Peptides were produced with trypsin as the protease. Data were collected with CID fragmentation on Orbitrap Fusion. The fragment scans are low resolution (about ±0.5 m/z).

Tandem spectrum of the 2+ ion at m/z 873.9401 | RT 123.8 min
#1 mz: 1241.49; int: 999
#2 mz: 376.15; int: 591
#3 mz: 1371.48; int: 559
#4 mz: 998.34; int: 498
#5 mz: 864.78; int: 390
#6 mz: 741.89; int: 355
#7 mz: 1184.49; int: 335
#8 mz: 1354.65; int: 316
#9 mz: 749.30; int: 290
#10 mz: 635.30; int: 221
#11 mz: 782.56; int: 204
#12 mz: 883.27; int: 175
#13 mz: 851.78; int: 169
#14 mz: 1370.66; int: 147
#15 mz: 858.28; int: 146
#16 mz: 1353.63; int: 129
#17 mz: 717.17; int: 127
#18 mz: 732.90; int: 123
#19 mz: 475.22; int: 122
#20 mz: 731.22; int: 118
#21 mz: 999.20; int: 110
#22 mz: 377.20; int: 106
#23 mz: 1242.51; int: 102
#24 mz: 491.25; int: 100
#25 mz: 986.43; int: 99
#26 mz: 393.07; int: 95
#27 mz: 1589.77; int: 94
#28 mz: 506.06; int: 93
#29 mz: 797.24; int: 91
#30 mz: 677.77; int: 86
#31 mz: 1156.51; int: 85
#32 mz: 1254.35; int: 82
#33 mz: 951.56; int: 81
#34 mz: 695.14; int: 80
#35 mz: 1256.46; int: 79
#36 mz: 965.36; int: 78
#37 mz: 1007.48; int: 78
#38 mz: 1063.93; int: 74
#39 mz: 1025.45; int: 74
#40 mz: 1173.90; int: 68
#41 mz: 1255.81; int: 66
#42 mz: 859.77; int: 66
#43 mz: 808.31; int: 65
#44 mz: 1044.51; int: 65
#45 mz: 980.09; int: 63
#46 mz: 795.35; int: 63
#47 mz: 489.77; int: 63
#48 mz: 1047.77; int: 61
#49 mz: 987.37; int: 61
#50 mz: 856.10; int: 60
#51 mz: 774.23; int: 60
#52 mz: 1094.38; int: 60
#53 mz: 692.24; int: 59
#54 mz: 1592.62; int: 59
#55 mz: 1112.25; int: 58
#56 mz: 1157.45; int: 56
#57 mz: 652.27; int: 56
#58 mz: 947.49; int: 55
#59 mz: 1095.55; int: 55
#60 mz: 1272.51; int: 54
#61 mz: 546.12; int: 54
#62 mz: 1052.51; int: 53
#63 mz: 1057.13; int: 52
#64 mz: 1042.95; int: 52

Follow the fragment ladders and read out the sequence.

Converting the precursor at m/z 873.9401 (2+) to neutral mass gives 1745.866 Da.

With water plus a proton (19.018) as the starting point, the y ladder from the C-terminus reads:
y1 376.15: +357.13 = K(+229.16)
y2 475.22: +99.07 = V
y3 635.30: +160.08 = C(+57.02)
y5 883.27: +247.97 = a gap (could be F + T, or M(+15.99) + T, in either order)
y6 998.34: +115.07 = D
y7 1184.49: +186.15 = W
y8 1241.49: +57.00 = G
y9 1354.65: +113.16 = L/I
Between the last y ion and the whole peptide (MH+): 392.22 = a gap (residues unknown)

Take a proton (1.007) as the start and read the b series from the N-terminus:
b 393.07: +392.06 = a gap (residues unknown)
b 506.06: +112.99 = L/I
b 749.30: +243.24 = a gap (could be D + Q, or E + N, or G + W, or R + S, in either order)
b 965.36: +216.06 = a gap (could be D + T, or E + S, in either order)
b 1272.51: +307.15 = a gap (could be C(+57.02) + F, or C(+57.02) + M(+15.99), in either order)
b 1371.48: +98.97 = V
From the end of the b ladder to the whole peptide (MH+, less water): 357.38 = K(+229.16)

Between the cleavages of b 965.36 and y 883.27, by the precursor mass: 100.75 = T
Between the cleavages of b 965.36 and y 635.30, by the precursor mass: 147.22 = F

Putting the steps together: [392.06]LGWDTFC(+57.02)VK(+229.16). This is not a full sequence. L stands for leucine or isoleucine, which have the same mass.

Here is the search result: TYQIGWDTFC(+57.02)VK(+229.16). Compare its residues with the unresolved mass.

392.06 = TYQ (calculated 392.170)
The whole peptide comes to 1745.865 Da, against 1745.866 measured.

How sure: 99%
Labelled peaks:
376.15 → y1
377.20 → y1 13C
393.07 → b3
475.22 → y2
506.06 → b4
546.12 → b5-NH3
635.30 → y3
677.77 → y9++
731.22 → b6-H2O
732.90 → y10-H2O++
741.89 → y10++
749.30 → b6
864.78 → prec-H2O++
883.27 → y5
965.36 → b8
998.34 → y6
999.20 → y6 13C
1094.38 → b9-H2O
1184.49 → y7
1241.49 → y8
1242.51 → y8 13C
1254.35 → b10-H2O
1272.51 → b10
1353.63 → b11-H2O
1354.65 → y9
1371.48 → b11